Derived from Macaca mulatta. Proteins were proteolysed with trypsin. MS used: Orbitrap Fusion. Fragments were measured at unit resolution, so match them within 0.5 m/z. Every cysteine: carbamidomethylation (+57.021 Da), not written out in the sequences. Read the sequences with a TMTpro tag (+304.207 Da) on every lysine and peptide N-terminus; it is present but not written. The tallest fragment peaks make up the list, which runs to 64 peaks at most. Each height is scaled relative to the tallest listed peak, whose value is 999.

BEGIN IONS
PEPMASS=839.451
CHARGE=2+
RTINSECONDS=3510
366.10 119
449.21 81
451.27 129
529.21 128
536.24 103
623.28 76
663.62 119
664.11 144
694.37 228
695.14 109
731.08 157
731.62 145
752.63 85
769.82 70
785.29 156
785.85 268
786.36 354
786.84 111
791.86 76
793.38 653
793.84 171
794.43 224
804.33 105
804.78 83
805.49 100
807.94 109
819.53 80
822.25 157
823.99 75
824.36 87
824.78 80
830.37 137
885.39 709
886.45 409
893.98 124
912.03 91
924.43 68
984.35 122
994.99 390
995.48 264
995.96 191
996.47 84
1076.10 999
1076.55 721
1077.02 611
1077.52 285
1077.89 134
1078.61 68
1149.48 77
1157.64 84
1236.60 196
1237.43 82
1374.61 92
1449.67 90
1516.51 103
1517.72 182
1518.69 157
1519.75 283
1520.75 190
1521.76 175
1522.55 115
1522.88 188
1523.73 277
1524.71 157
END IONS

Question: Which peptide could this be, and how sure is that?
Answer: GSSSAVPCVSPGLR (confident, 99%)

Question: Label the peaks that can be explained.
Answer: b2 = 449.21 | y5 = 529.21 | b3 = 536.24 | b4 = 623.28 | b5 = 694.37 | b6 = 793.38 | precursor-H2O²⁺ = 830.37 | y8 = 885.39 | y8 iso1 = 886.45 | b9 = 1149.48 | b10 = 1236.60 | b10 iso1 = 1237.43